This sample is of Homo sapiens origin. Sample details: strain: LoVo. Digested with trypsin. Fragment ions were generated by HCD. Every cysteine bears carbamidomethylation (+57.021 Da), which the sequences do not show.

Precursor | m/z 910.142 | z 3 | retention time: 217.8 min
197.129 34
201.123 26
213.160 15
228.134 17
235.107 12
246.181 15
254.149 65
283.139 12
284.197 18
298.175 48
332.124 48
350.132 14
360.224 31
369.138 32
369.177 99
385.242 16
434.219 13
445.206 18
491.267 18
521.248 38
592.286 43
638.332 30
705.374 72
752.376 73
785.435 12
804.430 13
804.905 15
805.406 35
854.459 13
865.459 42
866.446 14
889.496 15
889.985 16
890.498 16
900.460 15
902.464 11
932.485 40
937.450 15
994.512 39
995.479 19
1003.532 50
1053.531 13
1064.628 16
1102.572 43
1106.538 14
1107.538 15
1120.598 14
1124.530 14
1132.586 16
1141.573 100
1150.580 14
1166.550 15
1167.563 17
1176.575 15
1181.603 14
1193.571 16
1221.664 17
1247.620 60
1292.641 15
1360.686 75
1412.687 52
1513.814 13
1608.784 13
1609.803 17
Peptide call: ATVLQK(+43.01)TSFTPVGDVFELNFMNVK (confidence 0.85); (+43.01)-ATVLQKTSFTPVGDVFELNFMNVK (confidence 0.05)
Modifications: carbamylation on K6 | Molecular formula: C124H194N30O37S | Intensity explained: 41% | Organism: Homo sapiens | Neutral mass: 2727.404 Da
Labelled peaks, taking the likeliest candidate:
* 246.181 = y2
* 254.149 = b3-H2O
* 298.175 = internal TPV
* 360.224 = y3
* 369.177 = internal PVGD
* 385.242 = b4
* 491.267 = y4
* 638.332 = y5
* 752.376 = y6
* 804.905 = y14 2+
* 865.459 = y7
* 932.485 = b17 2+
* 994.512 = y8
* 1120.598 = b10
* 1124.530 = y9-NH3
* 1141.573 = y9
* 1176.575 = b21-NH3 2+
* 1412.687 = y12